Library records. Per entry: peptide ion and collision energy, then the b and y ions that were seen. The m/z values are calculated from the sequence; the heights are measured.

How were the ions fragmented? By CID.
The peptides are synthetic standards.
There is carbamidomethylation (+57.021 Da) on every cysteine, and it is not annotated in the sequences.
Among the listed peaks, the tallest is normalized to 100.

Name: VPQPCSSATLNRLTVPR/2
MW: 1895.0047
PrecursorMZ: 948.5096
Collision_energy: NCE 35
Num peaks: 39
272.172 10 y(2)
325.187 5 b(3)
371.240 10 y(3)
422.240 3 b(4)
472.288 12 y(4)
535.327 3 y(9)++
570.846 5 y(10)++
582.270 8 b(5)
585.372 44 y(5)
614.362 5 y(11)++
656.327 7 b(12)++
657.878 27 y(12)++
712.869 7 b(13)++
737.893 5 y(13)++
741.473 10 y(6)
756.334 8 b(7)
763.393 27 b(14)++
786.420 95 y(14)++
812.927 17 b(15)++
827.372 24 b(8)
850.449 46 y(15)++
855.516 15 y(7)
861.454 86 b(16)++
898.975 100 y(16)++
928.419 8 b(9)
968.600 5 y(8)
1069.648 12 y(9)
1140.685 14 y(10)
1155.546 5 b(11)
1227.717 7 y(11)
1311.647 19 b(12)
1314.749 5 y(12)
1424.731 7 b(13)
1525.779 15 b(14)
1571.832 24 y(14)
1624.848 47 b(15)
1699.891 3 y(15)
1721.900 8 b(16)
1796.944 3 y(16)

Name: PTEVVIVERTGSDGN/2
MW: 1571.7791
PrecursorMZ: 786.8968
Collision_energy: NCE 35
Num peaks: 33
305.109 3 y(3)
328.150 17 b(3)
392.141 6 y(4)
427.219 38 b(4)
449.163 9 y(5)
512.295 1 b(9)++
524.257 1 y(10)++
526.287 47 b(5)
550.210 26 y(6)
562.819 2 b(10)++
591.330 1 b(11)++
623.325 1 y(12)++
634.846 2 b(12)++
639.371 48 b(6)
687.847 4 y(13)++
692.359 30 b(13)++
706.311 45 y(7)
720.870 23 b(14)++
738.440 29 b(7)
835.354 67 y(8)
867.482 22 b(8)
934.422 87 y(9)
1023.583 53 b(9)
1047.506 100 y(10)
1124.631 30 b(10)
1146.575 48 y(11)
1181.652 26 b(11)
1245.643 12 y(12)
1268.684 12 b(12)
1374.686 9 y(13)
1383.711 3 b(13)
1440.733 2 b(14)
1475.734 1 y(14)

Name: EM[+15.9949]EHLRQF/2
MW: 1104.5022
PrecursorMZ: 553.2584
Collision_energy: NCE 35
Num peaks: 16
166.086 6 y(1)
277.085 28 b(2)
294.145 19 y(2)
350.698 12 y(5)++
406.128 25 b(3)
415.219 9 y(6)++
450.246 94 y(3)
470.719 100 b(7)++
488.737 31 y(7)++
543.187 75 b(4)
563.330 50 y(4)
656.271 22 b(5)
700.389 41 y(5)
812.372 34 b(6)
829.432 28 y(6)
940.431 6 b(7)

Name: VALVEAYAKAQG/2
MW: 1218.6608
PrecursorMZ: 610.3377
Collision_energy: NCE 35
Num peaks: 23
204.098 3 y(2)
275.135 7 y(3)
284.197 12 b(3)
383.265 12 b(4)
403.230 17 y(4)
468.743 3 y(9)++
473.274 13 b(9)++
474.267 19 y(5)
508.792 20 b(10)++
512.308 13 b(5)
525.285 7 y(10)++
560.803 4 y(11)++
572.822 100 b(11)++
583.345 21 b(6)
637.330 29 y(6)
708.367 23 y(7)
746.408 18 b(7)
817.445 30 b(8)
837.410 35 y(8)
936.479 10 y(9)
945.540 31 b(9)
1016.578 21 b(10)
1049.563 4 y(10)

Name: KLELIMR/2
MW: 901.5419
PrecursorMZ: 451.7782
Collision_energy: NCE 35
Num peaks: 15
175.119 8 y(1)
242.186 9 b(2)
242.660 5 b(4)++
306.159 8 y(2)
331.189 7 y(5)++
364.722 2 b(6)++
371.229 6 b(3)
387.731 5 y(6)++
419.243 16 y(3)
484.313 3 b(4)
532.328 22 y(4)
597.397 5 b(5)
661.370 87 y(5)
728.438 5 b(6)
774.454 100 y(6)

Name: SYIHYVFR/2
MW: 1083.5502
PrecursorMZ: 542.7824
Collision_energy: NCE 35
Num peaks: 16
175.119 3 y(1)
251.103 40 b(2)
322.187 11 y(2)
361.193 95 y(5)++
364.187 5 b(3)
417.735 91 y(6)++
421.256 29 y(3)
455.727 3 b(7)++
499.266 13 y(7)++
501.246 29 b(4)
584.319 94 y(4)
664.309 12 b(5)
721.378 100 y(5)
763.377 8 b(6)
834.462 28 y(6)
910.446 4 b(7)

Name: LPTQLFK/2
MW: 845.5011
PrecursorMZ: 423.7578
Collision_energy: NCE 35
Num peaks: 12
147.113 2 y(1)
211.144 10 b(2)
294.181 4 y(2)
318.689 3 y(5)++
367.216 100 y(6)++
407.265 3 y(3)
440.250 1 b(4)
535.324 3 y(4)
553.334 2 b(5)
636.372 23 y(5)
700.403 3 b(6)
733.424 26 y(6)